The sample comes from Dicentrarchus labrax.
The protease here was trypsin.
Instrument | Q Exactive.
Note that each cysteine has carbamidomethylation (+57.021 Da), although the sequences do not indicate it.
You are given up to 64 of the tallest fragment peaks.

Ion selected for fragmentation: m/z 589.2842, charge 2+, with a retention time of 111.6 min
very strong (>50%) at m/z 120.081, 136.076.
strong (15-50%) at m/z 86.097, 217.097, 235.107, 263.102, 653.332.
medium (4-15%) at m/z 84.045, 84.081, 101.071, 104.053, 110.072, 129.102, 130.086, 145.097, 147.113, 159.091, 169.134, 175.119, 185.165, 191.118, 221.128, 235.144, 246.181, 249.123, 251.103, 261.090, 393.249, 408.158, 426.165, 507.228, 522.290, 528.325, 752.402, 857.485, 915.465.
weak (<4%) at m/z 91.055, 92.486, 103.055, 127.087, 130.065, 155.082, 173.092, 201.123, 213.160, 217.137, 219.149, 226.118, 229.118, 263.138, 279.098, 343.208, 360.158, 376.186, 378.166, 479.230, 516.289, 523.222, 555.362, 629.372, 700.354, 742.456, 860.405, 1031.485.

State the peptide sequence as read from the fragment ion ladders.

The precursor at m/z 589.2842 with charge 2+ has a neutral mass of 1176.554 Da.

y series, read from the C-terminus, starting from water plus a proton (19.018):
y1 147.113: +128.095 = K
y2 246.181: +99.068 = V
y3 393.249: +147.068 = F
y4 522.290: +129.041 = E
y5 653.332: +131.042 = M
y6 752.402: +99.070 = V
y7 915.465: +163.063 = Y
Remainder from the last y ion to MH+: 262.10 = possibly D + F, or M + M

Beginning at a proton (1.007), read the b ions from the N-terminus:
b2 263.102: +262.095 = possibly D + F, or M + M
b3 426.165: +163.063 = Y

These steps get as far as (262.095 Da)YVMEFVK, leaving the gaps open.

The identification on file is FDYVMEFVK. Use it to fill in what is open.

- FD: calculated 262.095, observed 262.095
Its calculated mass is 1176.553 Da, and the precursor gives 1176.554.

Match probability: 99%
Fragment matches:
Imm-F: 120.081
Imm-Y: 136.076
a2+: 235.107
b2+: 263.102
y5+: 653.332
y1-H2O+: 129.102
b3-H2O+: 408.158
int ME: 261.090
y3+: 393.249
Imm-M: 104.053
Imm-K-NH3: 84.081
y6+: 752.402
int YV-CO: 235.144
y1+: 147.113
y7+: 915.465
y2+: 246.181
y1-NH3+: 130.086
Imm-E-H2O: 84.045
int DY-CO: 251.103
y4+: 522.290
b3+: 426.165
b4-H2O+: 507.228
int VME: 360.158
int YV: 263.138
int YVME: 523.222
int EFV: 376.186
int DYV: 378.166
int DY: 279.098